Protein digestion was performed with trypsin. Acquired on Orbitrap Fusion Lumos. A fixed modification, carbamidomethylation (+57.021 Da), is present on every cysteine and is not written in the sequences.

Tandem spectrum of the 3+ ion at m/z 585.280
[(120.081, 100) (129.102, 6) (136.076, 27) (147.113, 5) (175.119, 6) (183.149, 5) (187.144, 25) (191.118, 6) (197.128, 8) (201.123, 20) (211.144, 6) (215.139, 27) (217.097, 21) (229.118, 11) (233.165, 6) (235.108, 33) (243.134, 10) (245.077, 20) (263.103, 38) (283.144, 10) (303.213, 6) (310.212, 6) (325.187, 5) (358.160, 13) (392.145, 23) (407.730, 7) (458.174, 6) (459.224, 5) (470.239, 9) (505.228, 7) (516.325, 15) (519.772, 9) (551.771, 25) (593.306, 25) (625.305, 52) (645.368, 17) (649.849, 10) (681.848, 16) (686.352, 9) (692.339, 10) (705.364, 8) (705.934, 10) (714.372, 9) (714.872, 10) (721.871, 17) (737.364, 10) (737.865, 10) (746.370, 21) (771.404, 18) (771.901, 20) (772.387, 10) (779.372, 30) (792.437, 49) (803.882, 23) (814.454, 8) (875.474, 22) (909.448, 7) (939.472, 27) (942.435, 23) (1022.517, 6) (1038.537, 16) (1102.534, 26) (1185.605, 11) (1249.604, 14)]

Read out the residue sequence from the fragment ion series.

The precursor at m/z 585.280, charge 3+, has a neutral mass of 1752.818 Da.

Stepping through the y ions from the C-terminus, beginning from water plus a proton (19.018):
y1 147.113: +128.095 = K
y2 303.213: +156.100 = R
y4 516.325: +213.112 = possibly G + R, or N + V
y5 645.368: +129.043 = E
y6 792.437: +147.069 = F
y7 939.472: +147.035 = M(+15.99)
y8 1102.534: +163.062 = Y
y9 1249.604: +147.070 = F
Interval from the last y ion to the full peptide (MH+): 504.22 = a stretch that the mass alone does not identify

b series, N-terminal residue first, counted from a proton (1.007):
b2 263.103: +262.096 = possibly D + F, or M + M
b3 392.145: +129.042 = E
b4 505.228: +113.083 = L/I

From these steps alone: <262.096>ELFYM(+15.99)FE<213.112>RK. Any L could be I.

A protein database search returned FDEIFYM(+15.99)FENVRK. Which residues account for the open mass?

Gap 262.096 -> FD (262.095)
Gap 213.112 -> NV (213.111)
Peptide mass: 1752.818 Da (calculated).

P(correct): 99%
Marked peaks:
ion	m/z
Imm-F	120.081
y_1-H2O	129.102
Imm-Y	136.076
y_1	147.113
internal EI-CO	215.139
a_2	235.108
internal EI	243.134
internal DE	245.077
b_2	263.103
y_2	303.213
internal DEI	358.160
b_3	392.145
internal FYM(+15.99)	458.174
y_7 2+	470.239
b_4	505.228
y_4	516.325
y_8-CH4SO 2+	519.772
y_8 2+	551.771
y_9-CH4SO 2+	593.306
y_9 2+	625.305
y_5	645.368
y_10-CH4SO 2+	649.849
y_10 2+	681.848
y_11-CH4SO 2+	714.372
y_11-CH4SO 2+ iso1	714.872
y_11-H2O 2+	737.364
y_11-H2O 2+ iso1	737.865
y_11 2+	746.370
y_6	792.437
y_12 2+	803.882
y_7-CH4SO	875.474
y_7	939.472
y_8-CH4SO	1038.537
y_8	1102.534
y_9-CH4SO	1185.605
y_9	1249.604